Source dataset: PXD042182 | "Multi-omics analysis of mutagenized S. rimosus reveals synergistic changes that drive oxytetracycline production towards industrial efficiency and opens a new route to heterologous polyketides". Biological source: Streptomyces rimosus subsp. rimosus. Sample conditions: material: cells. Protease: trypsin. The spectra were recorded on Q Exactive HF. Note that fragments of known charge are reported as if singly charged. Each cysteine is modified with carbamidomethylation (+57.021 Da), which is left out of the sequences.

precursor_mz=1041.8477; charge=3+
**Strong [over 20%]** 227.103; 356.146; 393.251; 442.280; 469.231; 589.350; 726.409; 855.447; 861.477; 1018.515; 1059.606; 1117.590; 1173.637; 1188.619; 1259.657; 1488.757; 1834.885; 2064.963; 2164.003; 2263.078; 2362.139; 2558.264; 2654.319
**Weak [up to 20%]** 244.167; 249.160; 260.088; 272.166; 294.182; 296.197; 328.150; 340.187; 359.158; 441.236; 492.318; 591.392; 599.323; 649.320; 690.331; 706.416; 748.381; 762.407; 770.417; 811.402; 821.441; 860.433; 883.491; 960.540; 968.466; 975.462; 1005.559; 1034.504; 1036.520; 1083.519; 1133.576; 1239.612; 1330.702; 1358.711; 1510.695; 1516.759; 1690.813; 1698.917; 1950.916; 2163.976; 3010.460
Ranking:
- LPEEPPVVVVDN(+0.98)GSSDGTAAAVYEHFPAVR	confident, 98%
Modifications: deamidation on N12 | Molecular formula: C139H211N35O47 | Mass error: +0.5 ppm | Matched intensity: 72% | Bond coverage: 21 of 29
Peak labels: 442.280 [y4], 589.350 [y5], 726.409 [y6], 855.447 [y7], 1018.515 [y8], 1117.590 [y9], 1188.619 [y10], 1259.657 [y11], 1330.702 [y12], 1488.757 [y14], 1690.813 [y16], 1834.885 [y18], 975.462 [y19(2+)], 2064.963 [y20], 2164.003 [y21], 2263.078 [y22], 2362.139 [y23], 2558.264 [y25], 3010.460 [y29], 340.187 [b3], 469.231 [b4], 762.407 [b7], 861.477 [b8], 960.540 [b9], 1059.606 [b10], 441.236 [a4], 227.103 [int PE], 260.088 [int N(+0.98)GS], 294.182 [int PPV], 296.197 [int PVV], 356.146 [int PEE], 393.251 [int PPVV], 492.318 [int PPVVV], 591.392 [int PPVVVV], 649.320 [int PEEPPV]